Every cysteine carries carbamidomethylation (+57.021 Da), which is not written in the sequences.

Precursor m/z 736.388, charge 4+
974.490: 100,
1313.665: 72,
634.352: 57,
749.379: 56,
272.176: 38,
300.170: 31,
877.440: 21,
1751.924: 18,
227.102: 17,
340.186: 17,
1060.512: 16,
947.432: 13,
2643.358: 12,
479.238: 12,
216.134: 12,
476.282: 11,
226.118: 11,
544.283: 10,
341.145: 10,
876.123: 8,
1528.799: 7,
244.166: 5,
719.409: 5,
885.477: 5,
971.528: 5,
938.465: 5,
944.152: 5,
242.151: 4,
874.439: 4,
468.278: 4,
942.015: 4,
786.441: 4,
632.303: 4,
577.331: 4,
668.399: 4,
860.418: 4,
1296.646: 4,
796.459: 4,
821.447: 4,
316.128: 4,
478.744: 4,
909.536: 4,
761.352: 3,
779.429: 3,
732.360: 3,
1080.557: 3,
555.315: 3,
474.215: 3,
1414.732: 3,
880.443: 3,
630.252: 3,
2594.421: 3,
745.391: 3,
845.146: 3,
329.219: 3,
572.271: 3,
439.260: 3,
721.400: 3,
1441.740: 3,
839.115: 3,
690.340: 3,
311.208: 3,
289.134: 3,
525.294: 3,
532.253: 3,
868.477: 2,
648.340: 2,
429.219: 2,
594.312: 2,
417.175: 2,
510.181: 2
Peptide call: IWETCKELLQLSKPELPQDGTSTLR
Confidence in the match: near certain, 99%
Chemical formula: C129H212N34O42S
Calculated monoisotopic mass: 2941.5219 Da
Cleavages seen: 16 of 24
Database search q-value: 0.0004
From protein: Proenkephalin-A (PENK, P01210)
Residues: 61-85
Measured neutral mass: 2941.523 Da
Order not shown by the fragments: I1-W2, T4-E7, P14-E15, S22-R25
Labelled peaks:
- y4, 476.282
- y5 +T, 577.331
- y6 +G, 634.352
- y7 +D, 749.379
- y8 +Q, 877.440
- y9 +P, 974.490
- y10++ +L, 544.283
- y12 +PE, 1313.665
- y13 +K, 1441.740
- y13++, 721.400
- y14 +S, 1528.799
- y15++ +L, 821.447
- y16++ +Q, 885.477
- y17++ +L, 942.015
- y23, 2643.358
- b2 +IW, 300.170
- b3 +E, 429.219
- b7, 947.432
- b7++, 474.215
- b8 +L, 1060.512
- b11 +LQL, 1414.732
- y7-NH3, 732.360
- y8-NH3, 860.418
- y9-H2O++, 478.744
- y9-NH3++, 479.238
- y12-NH3, 1296.646
- y12-H2O++, 648.340
- y16-H2O, 1751.924
- a2, 272.176
- internal SK, 216.134
- internal PQ, 226.118
- internal PE, 227.102
- internal LQ, 242.151
- internal CK, 289.134
- internal LSK-H2O, 311.208
- internal WE, 316.128
- internal LSK, 329.219
- internal PEL, 340.186
- internal PQD, 341.145
- internal WET, 417.175
- internal KPEL, 468.278

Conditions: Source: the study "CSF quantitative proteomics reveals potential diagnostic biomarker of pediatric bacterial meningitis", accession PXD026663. The sample is from Homo sapiens. Recorded for this sample: material: cerebrospinal fluid. The digestion used trypsin. Tandem mass spectra were obtained on Q Exactive. Note that fragments of known charge are reported as if singly charged.